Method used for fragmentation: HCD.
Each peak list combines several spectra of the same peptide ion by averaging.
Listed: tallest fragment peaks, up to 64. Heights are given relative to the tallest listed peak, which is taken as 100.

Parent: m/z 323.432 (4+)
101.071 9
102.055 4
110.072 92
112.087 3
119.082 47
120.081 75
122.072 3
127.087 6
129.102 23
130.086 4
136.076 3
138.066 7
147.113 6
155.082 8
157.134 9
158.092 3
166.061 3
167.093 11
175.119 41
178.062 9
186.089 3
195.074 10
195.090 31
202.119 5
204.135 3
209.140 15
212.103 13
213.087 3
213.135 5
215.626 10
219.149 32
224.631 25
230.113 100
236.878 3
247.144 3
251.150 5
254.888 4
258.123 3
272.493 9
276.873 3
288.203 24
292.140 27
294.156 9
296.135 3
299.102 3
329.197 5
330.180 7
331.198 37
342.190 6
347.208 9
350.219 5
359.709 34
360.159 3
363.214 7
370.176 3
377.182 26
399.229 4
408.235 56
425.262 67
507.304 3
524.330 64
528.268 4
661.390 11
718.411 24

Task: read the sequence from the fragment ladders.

A precursor at m/z 323.432 with charge 4+ means a neutral mass of 1289.699 Da.

y fragments, read from the C-terminus, starting with one water and one proton (19.018):
y1 175.119: +156.101 = R
y2 288.203: +113.084 = L/I
y3 425.262: +137.059 = H
y4 524.330: +99.068 = V
y5 661.390: +137.060 = H
y6 718.411: +57.021 = G
Mass difference, last y ion to MH+: 572.30 = residues left unassigned

For the b series, read from the N-terminus and start from a proton (1.007):
b2 230.113: +229.106 = a gap that may be Q + T (this step gives no order)
b3 377.182: +147.069 = F

From b 377.182, y 718.411 and the neutral mass: 196.12 = a gap that may be P + V (this step gives no order)

So far the sequence reads {229.106}F{196.12}GHVHLR, with masses in place of the unread parts. L = Leu or Ile.

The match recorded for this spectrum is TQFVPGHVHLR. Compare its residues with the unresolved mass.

TQ accounts for the 229.106 gap (calc. 229.106).
VP accounts for the 196.12 gap (calc. 196.121).
Calculated mass 1289.699 Da; observed 1289.699 Da.

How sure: very strong, 99%
Peak identities:
101.071 → immonium Q
110.072 → immonium H
112.087 → immonium R-NH3
120.081 → immonium F
127.087 → PG-CO internal
155.082 → PG internal
158.092 → y1-NH3
167.093 → GH-CO internal
175.119 → y1
195.090 → GH internal
202.119 → a2
212.103 → b2-H2O
213.087 → b2-NH3
213.135 → y3++
219.149 → FV-CO internal
230.113 → b2
247.144 → FV internal
251.150 → HL internal
272.493 → y7+++
288.203 → y2
292.140 → PGH internal
294.156 → GHV internal
331.198 → y5++
350.219 → VHL internal
359.709 → y6++
360.159 → b3-NH3
377.182 → b3
408.235 → y7++
425.262 → y3
507.304 → y4-NH3
524.330 → y4
528.268 → PGHVH internal
661.390 → y5
718.411 → y6